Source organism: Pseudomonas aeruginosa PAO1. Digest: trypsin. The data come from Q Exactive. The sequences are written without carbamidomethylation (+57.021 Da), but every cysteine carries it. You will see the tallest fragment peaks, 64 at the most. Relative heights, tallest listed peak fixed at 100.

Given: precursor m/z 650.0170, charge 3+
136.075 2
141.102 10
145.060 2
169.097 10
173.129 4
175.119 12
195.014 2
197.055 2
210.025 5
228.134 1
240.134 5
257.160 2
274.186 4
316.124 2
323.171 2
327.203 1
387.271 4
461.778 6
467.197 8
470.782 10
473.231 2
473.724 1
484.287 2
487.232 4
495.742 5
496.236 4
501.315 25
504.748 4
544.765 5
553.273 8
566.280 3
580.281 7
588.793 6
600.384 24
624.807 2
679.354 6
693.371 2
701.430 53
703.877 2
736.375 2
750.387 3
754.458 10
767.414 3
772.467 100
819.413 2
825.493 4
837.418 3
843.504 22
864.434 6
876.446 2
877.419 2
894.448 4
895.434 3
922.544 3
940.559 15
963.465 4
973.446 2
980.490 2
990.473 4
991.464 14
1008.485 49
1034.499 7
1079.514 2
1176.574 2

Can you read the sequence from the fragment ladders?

Precursor m/z 650.0170 at 3+ works out to 1947.029 Da neutral mass.

y series from the C-terminal end, starting value H2O + H+ (19.018):
y1 175.119: +156.101 = R
y2 274.186: +99.067 = V
y3 387.271: +113.085 = L/I
y4 501.315: +114.044 = N
y5 600.384: +99.069 = V
y6 701.430: +101.046 = T
y7 772.467: +71.037 = A
y8 843.504: +71.037 = A
y9 940.559: +97.055 = P
MH+ minus the last y ion: 1007.48 = a stretch of undetermined residues

b ladder, starting at 1.007 for a proton, read from the N-terminus:
b2 145.060: +144.053 = tentatively G + S, order unknown
b4 316.124: +171.064 = tentatively G + N, order unknown
b 679.354: +363.230 = a stretch of undetermined residues
b 736.375: +57.021 = G
b 837.418: +101.043 = T
b 894.448: +57.030 = G
b 1008.485: +114.037 = N
b 1176.574: +168.089 = tentatively A + P, order unknown

From these steps alone: {144.053}{171.064}{363.230}GTGNPAATVNLVR. L is written for L/I.

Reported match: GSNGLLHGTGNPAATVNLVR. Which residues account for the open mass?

The gap of 144.053 is GS, calculated 144.053.
The gap of 171.064 is NG, calculated 171.064.
The gap of 363.230 is LLH, calculated 363.227.
Whole peptide: calculated 1947.029 Da, measured 1947.029.

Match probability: 99%
Fragment assignments: 141.102: int. PA-CO, 145.060: b(2), 169.097: int. PA, 175.119: y(1), 228.134: int. NL, 240.134: int. PAA, 257.160: y(2)-NH3, 274.186: y(2), 316.124: b(4), 327.203: int. VNL, 387.271: y(3), 461.778: y(9)-H2O²⁺, 470.782: y(9)²⁺, 484.287: y(4)-NH3, 495.742: b(11)-H2O²⁺, 496.236: b(11)-NH3²⁺, 501.315: y(4), 504.748: b(11)²⁺, 544.765: b(12)-NH3²⁺, 553.273: b(12)²⁺, 580.281: b(13)-NH3²⁺, 588.793: b(13)²⁺, 600.384: y(5), 679.354: b(7), 701.430: y(6), 703.877: y(14)²⁺, 736.375: b(8), 754.458: y(7)-H2O, 772.467: y(7), 819.413: b(9)-H2O, 825.493: y(8)-H2O, 837.418: b(9), 843.504: y(8), 877.419: b(10)-NH3, 894.448: b(10), 922.544: y(9)-H2O, 940.559: y(9), 980.490: a(11), 990.473: b(11)-H2O, 991.464: b(11)-NH3, 1008.485: b(11), 1176.574: b(13)